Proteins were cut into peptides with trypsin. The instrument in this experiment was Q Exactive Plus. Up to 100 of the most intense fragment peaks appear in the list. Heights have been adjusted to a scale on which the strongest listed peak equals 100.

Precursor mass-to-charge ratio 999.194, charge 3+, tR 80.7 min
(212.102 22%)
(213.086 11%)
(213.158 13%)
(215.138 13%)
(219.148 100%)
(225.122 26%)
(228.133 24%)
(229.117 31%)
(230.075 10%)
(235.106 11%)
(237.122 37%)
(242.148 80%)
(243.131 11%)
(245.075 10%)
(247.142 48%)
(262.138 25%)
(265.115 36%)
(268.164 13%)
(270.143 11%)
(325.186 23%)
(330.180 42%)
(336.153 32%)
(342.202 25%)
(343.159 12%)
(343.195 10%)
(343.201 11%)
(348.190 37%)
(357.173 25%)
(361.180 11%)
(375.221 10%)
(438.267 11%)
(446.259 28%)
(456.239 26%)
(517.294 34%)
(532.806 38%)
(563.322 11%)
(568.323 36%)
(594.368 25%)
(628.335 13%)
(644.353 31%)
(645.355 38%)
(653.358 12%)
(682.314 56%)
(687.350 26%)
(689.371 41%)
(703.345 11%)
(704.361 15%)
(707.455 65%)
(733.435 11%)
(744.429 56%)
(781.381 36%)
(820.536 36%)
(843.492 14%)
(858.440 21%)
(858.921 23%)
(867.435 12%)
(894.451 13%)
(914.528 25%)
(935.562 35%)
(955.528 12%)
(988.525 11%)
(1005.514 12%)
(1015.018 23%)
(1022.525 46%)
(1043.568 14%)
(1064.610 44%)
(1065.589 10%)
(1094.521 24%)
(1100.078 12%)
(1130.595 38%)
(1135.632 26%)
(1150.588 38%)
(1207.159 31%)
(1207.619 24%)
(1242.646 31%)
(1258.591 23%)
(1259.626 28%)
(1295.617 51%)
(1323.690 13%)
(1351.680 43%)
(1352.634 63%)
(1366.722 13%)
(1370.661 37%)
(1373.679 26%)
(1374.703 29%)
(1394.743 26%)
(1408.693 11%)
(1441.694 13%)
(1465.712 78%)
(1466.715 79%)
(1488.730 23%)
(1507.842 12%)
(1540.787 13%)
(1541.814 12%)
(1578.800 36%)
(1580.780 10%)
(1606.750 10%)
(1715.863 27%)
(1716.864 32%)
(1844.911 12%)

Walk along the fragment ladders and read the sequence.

Precursor neutral mass is 2994.560 Da (m/z 999.194, charge state 3+).

y series, read from the C-terminus, beginning at water plus a proton (19.018):
y2 262.138: +243.120 = a gap (could be D + K, or G + W, or R + S, in either order)
y3 375.221: +113.083 = L/I
y4 446.259: +71.038 = A
y5 517.294: +71.035 = A
y6 645.355: +128.061 = Q
y7 744.429: +99.074 = V
y8 843.492: +99.063 = V
y9 914.528: +71.036 = A
y10 1043.568: +129.040 = E
y11 1130.595: +87.027 = S
y12 1259.626: +129.031 = E
y13 1373.679: +114.053 = N
From the last y ion to the whole peptide (MH+): 1621.89 = a gap of unknown composition

b-ion series, N-terminus onward, starting at 1.007 (a proton):
b ion 594.368: +593.361 = a gap of unknown composition
b ion 707.455: +113.087 = L/I
b ion 820.536: +113.081 = L/I
b ion 935.562: +115.026 = D
b ion 1064.610: +129.048 = E
b ion 1135.632: +71.022 = A
b ion 1394.743: +259.111 = a gap (could be C(+57.02) + V, or M + Q, in either order)
b ion 1507.842: +113.099 = L/I

Given the precursor mass, the b ion at 1507.842 and the y ion at 1373.679 break bonds that are 115.05 apart: D

Result: [593.361]LLDEA[259.111]LDNESEAVVQAAL[243.120], incomplete where a mass is shown. I and L are not distinguished.

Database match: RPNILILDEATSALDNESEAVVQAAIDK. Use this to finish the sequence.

RPNIL accounts for the 593.361 gap (calc. 593.365).
TSA accounts for the 259.111 gap (calc. 259.117).
DK accounts for the 243.120 gap (calc. 243.122).
Peptide mass: 2994.551 Da (calculated).

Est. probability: 0.99
Fragment assignments: 707.455 b6, 744.429 y7, 1064.610 b9, 689.371 b13-17^2, 1130.595 y11, 532.806 b9^2, 645.355 y6, 568.323 b10^2, 820.536 b7, 935.562 b8, 517.294 y5, 1259.626 y12, 446.259 y4, 1373.679 y13, 1135.632 b10, 1394.743 b13, 687.350 y13^2, 262.138 y2, 914.528 y9, 342.202 internal-ILD, 594.368 b5, 1488.730 y14, 325.186 internal-PNI, 1043.568 y10, 843.492 y8, 628.335 y6-17, 653.358 b12-18^2, 343.159 internal-LDN, 1507.842 b14, 438.267 internal-PNIL, 375.221 y3